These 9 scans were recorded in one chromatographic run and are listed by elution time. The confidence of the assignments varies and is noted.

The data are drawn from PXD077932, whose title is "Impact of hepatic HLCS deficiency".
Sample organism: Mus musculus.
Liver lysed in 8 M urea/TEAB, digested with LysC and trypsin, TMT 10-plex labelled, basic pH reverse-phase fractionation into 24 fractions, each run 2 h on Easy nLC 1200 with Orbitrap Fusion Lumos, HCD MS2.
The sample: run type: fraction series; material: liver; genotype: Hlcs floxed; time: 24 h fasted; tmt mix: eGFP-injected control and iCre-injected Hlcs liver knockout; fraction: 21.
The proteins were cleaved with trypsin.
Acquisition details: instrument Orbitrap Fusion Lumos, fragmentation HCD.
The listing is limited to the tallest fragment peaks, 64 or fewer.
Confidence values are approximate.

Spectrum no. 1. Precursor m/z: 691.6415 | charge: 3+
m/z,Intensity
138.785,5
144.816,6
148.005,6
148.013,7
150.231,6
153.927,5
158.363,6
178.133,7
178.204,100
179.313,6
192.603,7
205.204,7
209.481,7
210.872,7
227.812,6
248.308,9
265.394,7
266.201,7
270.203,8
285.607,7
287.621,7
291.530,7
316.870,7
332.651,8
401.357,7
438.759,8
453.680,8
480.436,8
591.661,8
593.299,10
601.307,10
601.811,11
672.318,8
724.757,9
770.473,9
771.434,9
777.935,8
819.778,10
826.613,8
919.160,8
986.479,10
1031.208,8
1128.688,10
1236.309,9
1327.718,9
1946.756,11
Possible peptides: unidentified
Precursor neutral mass: 2071.903 Da

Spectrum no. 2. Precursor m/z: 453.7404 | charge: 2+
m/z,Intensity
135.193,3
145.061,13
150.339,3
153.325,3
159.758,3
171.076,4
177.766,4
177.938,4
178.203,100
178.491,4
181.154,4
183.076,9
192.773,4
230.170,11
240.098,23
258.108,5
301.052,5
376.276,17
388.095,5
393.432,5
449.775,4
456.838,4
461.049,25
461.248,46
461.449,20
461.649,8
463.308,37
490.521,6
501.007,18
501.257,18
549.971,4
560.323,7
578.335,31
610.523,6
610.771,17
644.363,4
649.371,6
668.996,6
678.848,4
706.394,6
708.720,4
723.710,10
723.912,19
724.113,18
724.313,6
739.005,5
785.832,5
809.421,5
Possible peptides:
- [Acetyl]-ASGADSK[TMT6plex] [90%]
Elemental formula: C34[13C]4H64N9[15N]O15 | Monoisotopic mass: 905.4657 Da | Organism: Mus musculus | Precursor neutral mass: 905.466 Da | Stretches of unproven order: A1-S2
Fragment ions: b2-H2O (183.076) | whole tag (230.170) | b3-H2O (240.098) | b3 (258.108) | y1 (376.276) | y2 (463.308) | y3-H2O (560.323) | y3 (578.335) | y4 (649.371) | y5 (706.394)

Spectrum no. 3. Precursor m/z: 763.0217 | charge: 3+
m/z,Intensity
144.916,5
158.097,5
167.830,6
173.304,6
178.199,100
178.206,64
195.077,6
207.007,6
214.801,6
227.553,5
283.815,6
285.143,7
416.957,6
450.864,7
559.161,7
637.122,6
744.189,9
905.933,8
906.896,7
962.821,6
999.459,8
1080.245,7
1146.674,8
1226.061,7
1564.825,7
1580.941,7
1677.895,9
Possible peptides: unknown
Precursor neutral mass: 2286.043 Da

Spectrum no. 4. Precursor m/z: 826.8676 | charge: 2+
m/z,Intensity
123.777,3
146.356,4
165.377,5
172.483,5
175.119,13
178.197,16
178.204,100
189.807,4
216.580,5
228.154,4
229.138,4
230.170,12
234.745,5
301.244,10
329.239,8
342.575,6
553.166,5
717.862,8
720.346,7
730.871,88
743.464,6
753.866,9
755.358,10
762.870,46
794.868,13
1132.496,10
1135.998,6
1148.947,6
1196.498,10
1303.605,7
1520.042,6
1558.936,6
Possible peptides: no peptide assigned
Precursor neutral mass: 1651.721 Da

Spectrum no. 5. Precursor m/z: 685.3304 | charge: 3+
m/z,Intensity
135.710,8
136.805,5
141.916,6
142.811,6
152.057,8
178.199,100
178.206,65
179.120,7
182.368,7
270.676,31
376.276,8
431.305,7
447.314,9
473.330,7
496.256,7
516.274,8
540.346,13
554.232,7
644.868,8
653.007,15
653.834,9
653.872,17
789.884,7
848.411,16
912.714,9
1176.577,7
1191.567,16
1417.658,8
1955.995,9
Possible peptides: no reliable match
Precursor neutral mass: 2052.969 Da

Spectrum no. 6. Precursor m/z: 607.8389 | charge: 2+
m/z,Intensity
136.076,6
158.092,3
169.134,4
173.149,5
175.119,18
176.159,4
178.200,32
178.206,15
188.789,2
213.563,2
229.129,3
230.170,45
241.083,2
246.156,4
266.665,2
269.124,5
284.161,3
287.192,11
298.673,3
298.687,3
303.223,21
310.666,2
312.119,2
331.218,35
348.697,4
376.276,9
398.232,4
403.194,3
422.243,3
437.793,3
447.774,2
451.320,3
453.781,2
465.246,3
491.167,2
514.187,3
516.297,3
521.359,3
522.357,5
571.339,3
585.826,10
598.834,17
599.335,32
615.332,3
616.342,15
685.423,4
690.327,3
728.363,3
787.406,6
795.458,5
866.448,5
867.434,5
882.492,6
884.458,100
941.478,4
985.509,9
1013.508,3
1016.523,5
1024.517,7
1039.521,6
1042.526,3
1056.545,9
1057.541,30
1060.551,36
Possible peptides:
- [TMT6plex]-TPGNPVSSAR [95%]
Elemental formula: C48[13C]4H88N15[15N]O17 | Monoisotopic mass: 1213.6618 Da | Organism: Mus musculus | Precursor neutral mass: 1213.663 Da | Stretches of unproven order: G3-N4, P5-V6
Fragment ions: y1-NH3 (158.092) | y1 (175.119) | y2-NH3 (229.129) | whole tag (230.170) | y2 (246.156) | int(PGN) (269.124) | int(PVS) (284.161) | a1 (303.223) | b1 (331.218) | y4-NH3 (403.194) | int(PGNPV) (465.246) | a4 (571.339) | precursor-H2O(2+) (598.834) | b4 (599.335) | y6 (616.342) | y8 (787.406) | b6 (795.458) | y9-H2O (866.448) | y9-NH3 (867.434) | b7 (882.492) | y9 (884.458)

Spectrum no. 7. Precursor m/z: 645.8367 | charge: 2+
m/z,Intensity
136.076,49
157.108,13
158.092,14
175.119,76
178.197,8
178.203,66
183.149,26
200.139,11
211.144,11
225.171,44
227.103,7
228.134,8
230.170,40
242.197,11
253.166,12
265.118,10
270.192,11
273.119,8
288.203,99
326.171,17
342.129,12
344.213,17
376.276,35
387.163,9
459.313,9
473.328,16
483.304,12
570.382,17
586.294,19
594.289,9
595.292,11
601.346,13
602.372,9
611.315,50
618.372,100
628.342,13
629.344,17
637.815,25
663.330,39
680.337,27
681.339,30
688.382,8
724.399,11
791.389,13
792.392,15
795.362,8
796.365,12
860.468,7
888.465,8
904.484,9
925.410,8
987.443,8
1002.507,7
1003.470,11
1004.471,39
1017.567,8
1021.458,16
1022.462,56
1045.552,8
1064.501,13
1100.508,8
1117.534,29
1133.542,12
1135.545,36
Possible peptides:
- [TMT6plex]-NFGDQPDIR [80%]
- something else [20%]
Precursor neutral mass: 1289.659 Da
Fragment ions: y1-H2O (157.108) | y1-NH3 (158.092) | y1 (175.119) | whole tag (230.170) | y2-H2O (270.192) | y2 (288.203) | int(PDI) (326.171) | b1 (344.213) | y5-NH3 (611.315) | y5 (628.342) | b4 (663.330) | b5 (791.389) | b7 (1003.470)

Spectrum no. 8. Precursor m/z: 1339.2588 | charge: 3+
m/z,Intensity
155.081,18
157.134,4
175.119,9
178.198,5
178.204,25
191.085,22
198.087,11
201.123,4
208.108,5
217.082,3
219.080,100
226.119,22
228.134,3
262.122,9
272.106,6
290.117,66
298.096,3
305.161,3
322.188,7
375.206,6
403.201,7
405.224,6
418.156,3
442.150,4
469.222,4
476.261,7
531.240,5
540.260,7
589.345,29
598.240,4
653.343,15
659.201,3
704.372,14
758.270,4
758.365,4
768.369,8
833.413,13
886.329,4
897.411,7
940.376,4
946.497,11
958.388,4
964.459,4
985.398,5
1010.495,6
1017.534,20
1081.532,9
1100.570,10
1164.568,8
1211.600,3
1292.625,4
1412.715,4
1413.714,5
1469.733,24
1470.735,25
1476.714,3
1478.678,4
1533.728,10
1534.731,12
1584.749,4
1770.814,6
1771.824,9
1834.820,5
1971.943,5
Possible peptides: unassigned
Precursor neutral mass: 4014.755 Da

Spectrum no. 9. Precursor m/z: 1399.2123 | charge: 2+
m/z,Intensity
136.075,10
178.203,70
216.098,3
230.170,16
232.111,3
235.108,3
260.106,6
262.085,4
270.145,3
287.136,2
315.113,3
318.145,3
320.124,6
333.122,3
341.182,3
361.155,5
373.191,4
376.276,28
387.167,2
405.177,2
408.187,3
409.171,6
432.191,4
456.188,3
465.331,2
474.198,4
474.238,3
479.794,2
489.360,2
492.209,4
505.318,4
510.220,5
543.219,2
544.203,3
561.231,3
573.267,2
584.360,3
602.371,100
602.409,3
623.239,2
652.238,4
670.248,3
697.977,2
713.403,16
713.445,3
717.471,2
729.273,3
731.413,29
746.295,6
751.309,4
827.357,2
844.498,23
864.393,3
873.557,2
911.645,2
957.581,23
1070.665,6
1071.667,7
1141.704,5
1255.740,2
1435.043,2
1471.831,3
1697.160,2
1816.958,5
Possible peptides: no confident match
Precursor neutral mass: 2796.410 Da